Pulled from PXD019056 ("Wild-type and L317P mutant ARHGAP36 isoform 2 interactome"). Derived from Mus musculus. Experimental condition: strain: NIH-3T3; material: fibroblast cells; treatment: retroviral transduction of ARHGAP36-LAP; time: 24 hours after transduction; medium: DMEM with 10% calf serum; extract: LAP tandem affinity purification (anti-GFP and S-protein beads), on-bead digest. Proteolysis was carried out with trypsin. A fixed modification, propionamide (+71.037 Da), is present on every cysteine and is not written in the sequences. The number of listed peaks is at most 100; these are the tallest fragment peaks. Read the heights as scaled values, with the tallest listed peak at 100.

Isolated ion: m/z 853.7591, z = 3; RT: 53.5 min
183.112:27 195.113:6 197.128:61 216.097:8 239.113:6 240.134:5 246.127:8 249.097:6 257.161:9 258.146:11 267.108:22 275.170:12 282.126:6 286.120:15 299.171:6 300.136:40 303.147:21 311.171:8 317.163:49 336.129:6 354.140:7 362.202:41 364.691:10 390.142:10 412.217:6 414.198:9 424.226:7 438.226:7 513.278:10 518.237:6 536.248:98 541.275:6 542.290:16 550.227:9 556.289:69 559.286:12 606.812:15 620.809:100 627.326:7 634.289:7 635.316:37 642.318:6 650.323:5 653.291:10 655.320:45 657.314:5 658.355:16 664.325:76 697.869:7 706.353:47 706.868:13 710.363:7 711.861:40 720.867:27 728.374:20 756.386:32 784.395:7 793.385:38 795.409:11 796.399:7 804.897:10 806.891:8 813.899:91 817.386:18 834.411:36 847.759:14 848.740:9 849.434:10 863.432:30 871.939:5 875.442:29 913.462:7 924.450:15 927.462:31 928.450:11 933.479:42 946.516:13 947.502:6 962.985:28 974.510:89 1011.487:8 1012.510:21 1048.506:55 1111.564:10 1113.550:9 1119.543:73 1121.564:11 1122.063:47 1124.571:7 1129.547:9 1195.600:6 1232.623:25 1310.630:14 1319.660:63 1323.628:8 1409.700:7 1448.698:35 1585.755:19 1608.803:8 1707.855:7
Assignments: y2 +QK (275.170), y3 +S (362.202), y4 +C (536.248), y5 +V (635.316), y6 +A (706.353), y7 +Q (834.411), y8 +V (933.479), y9 +D (1048.506), y10 +A (1119.543), y11 +L (1232.623), y12 +S (1319.660), y13 +E (1448.698), y14 +H (1585.755), y14^2 (793.385), y20^2 (1122.063), b2 +CK(me) (317.163), b5 +PVN (627.326), b6 +T (728.374), b6^2 (364.691), b7 +F (875.442), b7^2 (438.226), b8 +V (974.510), b9 +H (1111.564), b9^2 (556.289), b10^2 +E (620.809), b11^2 +S (664.325), b12^2 +L (720.867), b13^2 +A (756.386), b14^2 +D (813.899), b15^2 +V (863.432), b16^2 +Q (927.462), b17^2 +A (962.985), b18^2 +V (1012.510), y2-18 (257.161), y2-17 (258.146), y4-18 (518.237), y7-17 (817.386), y20-17^2 (1113.550), b2-17 (300.136), b6-18 (710.363), b11-18^2 (655.320), b12-18^2 (711.861), b14-18^2 (804.897), b15-18 (1707.855), a8 (946.516), precursor-18^3 (847.759), int(PV) (197.128), int(NT) (216.097), int(HE-28) (239.113), int(HE-18) (249.097), int(HE) (267.108), int(VQA) (299.171), int(PVN) (311.171), int(HES-18) (336.129), int(HES) (354.140), int(CSQ) (390.142), int(PVNT) (412.217), int(ADVQ) (414.198), int(PVNTF) (559.286), int(PVNTFV) (658.355)
Plausible peptides:
  CK(me)PVNTFVHESLADVQAVCSQK, 0.90
Share of listed intensity explained: 83%; Bonds covered: 17 of 21; Protein: Ribonuclease pancreatic (RNASE1, P61823); Residues the ladder does not order: C1-K2, P3-N5, Q21-K22